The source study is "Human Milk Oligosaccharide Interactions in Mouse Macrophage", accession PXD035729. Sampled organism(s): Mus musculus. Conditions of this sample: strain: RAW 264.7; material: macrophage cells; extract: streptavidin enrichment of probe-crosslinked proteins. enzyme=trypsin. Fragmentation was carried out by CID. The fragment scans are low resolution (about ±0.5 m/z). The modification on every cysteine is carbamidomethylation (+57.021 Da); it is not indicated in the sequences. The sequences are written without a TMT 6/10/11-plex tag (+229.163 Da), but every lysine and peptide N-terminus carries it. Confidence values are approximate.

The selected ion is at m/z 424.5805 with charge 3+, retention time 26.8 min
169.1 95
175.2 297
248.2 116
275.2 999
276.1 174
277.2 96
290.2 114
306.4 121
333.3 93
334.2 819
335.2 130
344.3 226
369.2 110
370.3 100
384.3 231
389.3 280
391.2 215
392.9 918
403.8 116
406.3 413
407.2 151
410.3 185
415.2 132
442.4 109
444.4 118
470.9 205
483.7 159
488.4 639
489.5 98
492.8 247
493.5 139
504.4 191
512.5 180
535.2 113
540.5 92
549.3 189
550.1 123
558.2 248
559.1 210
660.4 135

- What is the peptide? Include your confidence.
  #1 RPEGDVTLR (99%)

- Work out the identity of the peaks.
  175.2 → y1
389.3 → y3
392.9 → b5²⁺
442.4 → b6²⁺
488.4 → y4
489.5 → y4 M+1
492.8 → b7²⁺
660.4 → y6